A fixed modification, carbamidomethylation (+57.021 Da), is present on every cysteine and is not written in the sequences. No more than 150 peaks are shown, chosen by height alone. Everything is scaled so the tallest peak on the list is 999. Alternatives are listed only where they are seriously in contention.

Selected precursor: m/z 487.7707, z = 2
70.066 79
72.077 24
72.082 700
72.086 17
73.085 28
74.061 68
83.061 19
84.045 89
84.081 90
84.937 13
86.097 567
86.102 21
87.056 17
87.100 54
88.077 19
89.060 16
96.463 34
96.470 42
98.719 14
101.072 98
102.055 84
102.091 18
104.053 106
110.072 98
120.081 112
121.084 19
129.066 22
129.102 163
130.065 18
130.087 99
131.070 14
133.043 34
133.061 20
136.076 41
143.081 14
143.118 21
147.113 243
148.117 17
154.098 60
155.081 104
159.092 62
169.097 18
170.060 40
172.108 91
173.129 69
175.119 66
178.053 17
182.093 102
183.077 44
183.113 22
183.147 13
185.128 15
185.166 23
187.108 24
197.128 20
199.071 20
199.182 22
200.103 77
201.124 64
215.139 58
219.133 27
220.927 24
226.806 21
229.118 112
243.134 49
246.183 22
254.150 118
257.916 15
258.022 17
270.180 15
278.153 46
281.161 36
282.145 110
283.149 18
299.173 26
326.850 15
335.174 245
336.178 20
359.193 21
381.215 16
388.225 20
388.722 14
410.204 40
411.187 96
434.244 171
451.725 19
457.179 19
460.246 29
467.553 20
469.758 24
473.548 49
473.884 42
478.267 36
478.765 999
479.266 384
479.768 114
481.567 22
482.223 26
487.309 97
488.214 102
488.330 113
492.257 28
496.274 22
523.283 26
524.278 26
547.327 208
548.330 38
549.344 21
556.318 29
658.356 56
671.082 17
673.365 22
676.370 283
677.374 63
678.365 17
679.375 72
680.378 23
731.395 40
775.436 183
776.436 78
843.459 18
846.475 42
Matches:
- QAVEIVGMK, very high
Mods: none
Molecular formula: C42H75N11O13S
Calculated monoisotopic mass: 973.5267 Da
Mass error: +0.2 ppm
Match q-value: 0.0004
Protein match: Sterol carrier protein 2 (WBGene00105734, A0A2A6CTM0)
Protein's organism: Pristionchus pacificus
Neutral mass: 973.527 Da
Marked peaks:
| m/z | ion |
|---|---|
| 478.765 | prec-H2O++ |
| 72.082 | immonium V |
| 86.097 | immonium L/I |
| 479.266 | prec-H2O++ isotope |
| 676.370 | y_6 |
| 335.174 | y_3 |
| 147.113 | y_1 |
| 547.327 | y_5 |
| 775.436 | y_7 |
| 434.244 | y_4 |
| 129.102 | y_1-H2O |
| 479.768 | prec-H2O++ 2nd isotope |
| 229.118 | internal VE |
| 282.145 | b_3-NH3 |
| 104.053 | immonium M |
| 182.093 | b_2-H2O |
| 130.087 | y_1-NH3 |
| 101.072 | a_1 |
| 411.187 | b_4-NH3 |
| 172.108 | a_2 |
| 84.081 | immonium K-NH3 |
| 84.045 | immonium E-H2O |
| 102.055 | immonium E |
| 776.436 | y_7 isotope |
| 200.103 | b_2 |
| 679.375 | b_7-H2O |
| 201.124 | internal VE-CO |
| 677.374 | y_6 isotope |
| 215.139 | internal EI-CO |
| 658.356 | y_6-H2O |
| 87.100 | immonium L/I isotope |
| 243.134 | internal EI |
| 278.153 | y_2 |
| 183.077 | b_2-NH3 |
| 846.475 | y_8 |
| 410.204 | b_4-H2O |
| 548.330 | y_5 isotope |
| 281.161 | b_3-H2O |
| 73.085 | immonium V isotope |
| 523.283 | b_5-H2O |
| 299.173 | b_3 |
| 680.378 | b_7-H2O isotope |
| 388.225 | y_7++ |
| 336.178 | y_3 isotope |
| 283.149 | b_3-NH3 isotope |
| 148.117 | y_1 isotope |
| 270.180 | internal IVG |

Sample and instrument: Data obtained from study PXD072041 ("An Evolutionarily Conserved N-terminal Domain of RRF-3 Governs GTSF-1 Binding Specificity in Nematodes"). Organisms in this study: Caenorhabditis briggsae and Pristionchus pacificus. Proteins were cut into peptides with trypsin. Spectra from Q Exactive Plus, fragmentation method HCD.